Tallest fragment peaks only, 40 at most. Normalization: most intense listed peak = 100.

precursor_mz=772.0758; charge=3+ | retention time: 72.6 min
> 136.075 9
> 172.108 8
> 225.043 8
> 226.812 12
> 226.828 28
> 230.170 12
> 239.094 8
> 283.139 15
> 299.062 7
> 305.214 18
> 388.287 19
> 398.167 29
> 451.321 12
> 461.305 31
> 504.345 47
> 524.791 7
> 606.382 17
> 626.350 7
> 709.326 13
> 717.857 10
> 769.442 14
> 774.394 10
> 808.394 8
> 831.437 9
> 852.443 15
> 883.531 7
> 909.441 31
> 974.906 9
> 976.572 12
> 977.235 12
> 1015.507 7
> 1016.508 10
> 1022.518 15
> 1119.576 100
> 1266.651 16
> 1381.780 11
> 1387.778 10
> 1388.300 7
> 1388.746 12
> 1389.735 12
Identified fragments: Imm-Y 136.08, int PGQ 283.14, whole tag 305.21, int PGQD 398.17, b(2) 504.35, b(7)(2+) 524.79, y(5) 709.33, y(6) 808.39, y(7) 909.44, y(8) 1022.52, y(9) 1119.58, y(10) 1266.65, b(10)-18 1387.78, b(10)-17 1388.75
Best hit: AK[+304.2071]PGQDFFPLTVNYQER (good, 90%)
Modified residues: a TMTpro tag on K2
Calculated monoisotopic mass: 2313.2078 Da
Precursor error: -1.0 ppm
Matched intensity: 51%
Observed mass: 2313.206 Da

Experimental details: The protease here was trypsin. Measurements were performed with Orbitrap Fusion Lumos as the instrument.